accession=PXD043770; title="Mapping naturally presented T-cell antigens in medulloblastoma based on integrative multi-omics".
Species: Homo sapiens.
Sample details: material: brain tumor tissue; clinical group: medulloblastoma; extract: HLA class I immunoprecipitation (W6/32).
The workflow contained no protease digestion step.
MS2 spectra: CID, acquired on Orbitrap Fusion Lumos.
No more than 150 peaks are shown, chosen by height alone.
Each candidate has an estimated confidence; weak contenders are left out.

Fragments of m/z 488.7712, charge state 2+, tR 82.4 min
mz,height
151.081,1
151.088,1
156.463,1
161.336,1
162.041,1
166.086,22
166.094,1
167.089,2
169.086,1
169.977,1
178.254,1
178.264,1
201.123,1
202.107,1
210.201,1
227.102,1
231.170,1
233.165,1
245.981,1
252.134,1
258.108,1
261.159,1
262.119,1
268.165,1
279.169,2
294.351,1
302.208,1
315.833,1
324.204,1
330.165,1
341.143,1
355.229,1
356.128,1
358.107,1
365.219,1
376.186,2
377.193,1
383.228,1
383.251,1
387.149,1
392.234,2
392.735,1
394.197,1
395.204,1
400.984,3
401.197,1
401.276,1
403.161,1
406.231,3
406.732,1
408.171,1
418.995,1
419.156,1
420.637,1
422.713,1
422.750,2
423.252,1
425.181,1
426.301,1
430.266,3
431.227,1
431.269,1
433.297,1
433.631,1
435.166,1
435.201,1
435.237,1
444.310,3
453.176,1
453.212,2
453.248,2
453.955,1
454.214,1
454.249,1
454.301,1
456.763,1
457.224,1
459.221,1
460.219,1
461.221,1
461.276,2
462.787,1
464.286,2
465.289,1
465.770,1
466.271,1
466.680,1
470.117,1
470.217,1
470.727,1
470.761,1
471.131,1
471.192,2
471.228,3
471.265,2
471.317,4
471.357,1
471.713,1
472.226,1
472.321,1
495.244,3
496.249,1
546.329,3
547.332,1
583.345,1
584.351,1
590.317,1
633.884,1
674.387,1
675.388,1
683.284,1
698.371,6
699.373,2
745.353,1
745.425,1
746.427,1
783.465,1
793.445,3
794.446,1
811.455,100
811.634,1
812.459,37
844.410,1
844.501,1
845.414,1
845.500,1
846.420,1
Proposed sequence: VPATITDIF
Assignment confidence: 95%
Modified residues: none; Elemental formula: C46H73N9O14; Precursor mass error: +0.2 ppm; Share of listed intensity explained: 71%; Cleavages seen: 5 of 8; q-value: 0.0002; From protein: Cytochrome P450 1B1 (CYP1B1, Q16678); Taxon: Homo sapiens; Measured neutral mass: 975.528 Da; Residues the ladder does not order: V1-A3, T4-I5
Peak labels: 811.455 [b8] | 812.459 [b8 iso1] | 166.086 [y1] | 698.371 [b7] | 793.445 [b8-H2O] | 495.244 [y4] | 464.286 [b5-H2O] | 699.373 [b7 iso1] | 376.186 [y3-H2O] | 279.169 [y2] | 167.089 [y1 iso1] | 583.345 [b6] | 794.446 [b8-H2O iso1] | 394.197 [y3] | 261.159 [y2-H2O] | 383.228 [internal PATI] | 496.249 [y4 iso1] | 465.289 [b5-H2O iso1] | 330.165 [internal ITD] | 590.317 [y5-H2O] | 584.351 [b6 iso1] | 395.204 [y3 iso1] | 783.465 [a8] | 377.193 [y3-H2O iso1] | 268.165 [b3]
Probable co-eluting peptide: VYVAIQAVL [z=2] - 231.170 [y2] | 302.208 [y3] | 430.266 [y4] | 546.329 [b5] | 674.387 [b6] | 745.425 [b7]